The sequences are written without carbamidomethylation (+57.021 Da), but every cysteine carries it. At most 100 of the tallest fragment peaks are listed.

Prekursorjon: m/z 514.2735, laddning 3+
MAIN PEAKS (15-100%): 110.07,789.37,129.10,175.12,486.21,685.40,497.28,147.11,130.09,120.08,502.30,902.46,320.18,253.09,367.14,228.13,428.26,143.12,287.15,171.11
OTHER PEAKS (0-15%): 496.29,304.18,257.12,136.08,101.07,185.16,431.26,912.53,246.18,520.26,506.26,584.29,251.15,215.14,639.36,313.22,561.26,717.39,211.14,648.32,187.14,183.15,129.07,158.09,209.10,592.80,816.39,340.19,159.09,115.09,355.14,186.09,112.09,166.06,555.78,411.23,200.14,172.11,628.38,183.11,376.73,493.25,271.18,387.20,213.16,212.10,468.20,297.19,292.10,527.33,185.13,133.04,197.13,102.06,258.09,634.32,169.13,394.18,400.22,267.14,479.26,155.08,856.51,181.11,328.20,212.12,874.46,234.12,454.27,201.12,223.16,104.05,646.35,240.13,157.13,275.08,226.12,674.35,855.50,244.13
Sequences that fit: {"FRPCIDLHAGQVK": "99%"}
PTMs: only the fixed ones
Elemental formula: C68H109N21O18S
Intensity explained: 47%
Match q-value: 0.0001
Species: Neurospora crassa
Measured neutral mass: 1539.799 Da
Order not shown by the fragments: F1-R2, P3-C4
Assigned peaks: y1 at 147.11; y2 at 246.18; y4 at 431.26; y5 at 502.30; y6 at 639.36; y6 2+ at 320.18; y7 2+ at 376.73; b2 at 304.18; b4 at 561.26; b5 at 674.35; b6 at 789.37; b7 at 902.46; b8 2+ at 520.26; b9 2+ at 555.78; b10 2+ at 584.29; b11 2+ at 648.32; y1-H2O at 129.10; y1-NH3 at 130.09; b2-NH3 at 287.15; a5 at 646.35; a7 at 874.46; internal AGQ at 257.12; internal HAGQ at 394.18; internal IDLH at 479.26; immonium Q at 101.07; immonium H at 110.07; immonium R-NH3 at 112.09; immonium F at 120.08; immonium C(cam) at 133.04

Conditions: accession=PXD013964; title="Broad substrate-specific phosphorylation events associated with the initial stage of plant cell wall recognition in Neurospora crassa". Species sampled: Neurospora crassa. Proteins were subjected to digestion with trypsin. Analysis was carried out on Q Exactive.